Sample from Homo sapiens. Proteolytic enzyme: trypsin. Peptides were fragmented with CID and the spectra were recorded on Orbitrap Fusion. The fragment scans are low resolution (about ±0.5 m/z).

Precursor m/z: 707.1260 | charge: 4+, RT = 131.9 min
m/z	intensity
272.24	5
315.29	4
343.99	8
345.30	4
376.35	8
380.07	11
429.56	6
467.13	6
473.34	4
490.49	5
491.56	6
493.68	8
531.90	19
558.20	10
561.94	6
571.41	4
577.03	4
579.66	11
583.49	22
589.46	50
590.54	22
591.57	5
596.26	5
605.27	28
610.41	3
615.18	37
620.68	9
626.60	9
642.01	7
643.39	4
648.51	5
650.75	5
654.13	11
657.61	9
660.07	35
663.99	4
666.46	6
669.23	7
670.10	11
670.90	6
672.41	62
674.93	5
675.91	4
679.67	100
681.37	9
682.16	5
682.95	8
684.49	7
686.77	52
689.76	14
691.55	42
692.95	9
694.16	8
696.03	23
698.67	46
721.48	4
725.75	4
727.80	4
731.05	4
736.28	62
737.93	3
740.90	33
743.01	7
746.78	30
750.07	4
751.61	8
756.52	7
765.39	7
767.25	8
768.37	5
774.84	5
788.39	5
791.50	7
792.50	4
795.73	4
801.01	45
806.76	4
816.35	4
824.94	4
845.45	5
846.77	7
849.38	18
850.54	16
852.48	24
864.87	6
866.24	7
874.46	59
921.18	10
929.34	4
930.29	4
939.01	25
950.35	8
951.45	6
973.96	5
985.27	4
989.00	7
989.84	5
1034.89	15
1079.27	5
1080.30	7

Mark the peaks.
y9 2+ = 679.67, y10 2+ = 736.28, b3 = 589.46, y8 2+ = 615.18, y14 3+ = 660.07, y16 3+ = 746.78, b3 iso1 = 590.54, b5 = 849.38, b15 2+ = 1034.89, y4 2+ = 380.07, y7 2+ = 558.20, b13 2+ = 921.18, b4 2+ = 343.99, y6 2+ = 493.68, y2 = 272.24, b2 = 490.49

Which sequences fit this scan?
1) [TMT6plex]-LFVPYTEM[Oxidation]EIENEQVEK[TMT6plex]PR (confidence 99%)

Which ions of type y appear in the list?
y2, y4, y6, y7, y8, y9, y10, y14 and y16.

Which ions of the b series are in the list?
b2, b3, b4, b5, b13 and b15.

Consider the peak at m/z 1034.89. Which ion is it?
m/z: 1034.89 | Ion: b15 2+ | Description: the first 15 residues (LFVPYTEMEIENEQV), charge 2+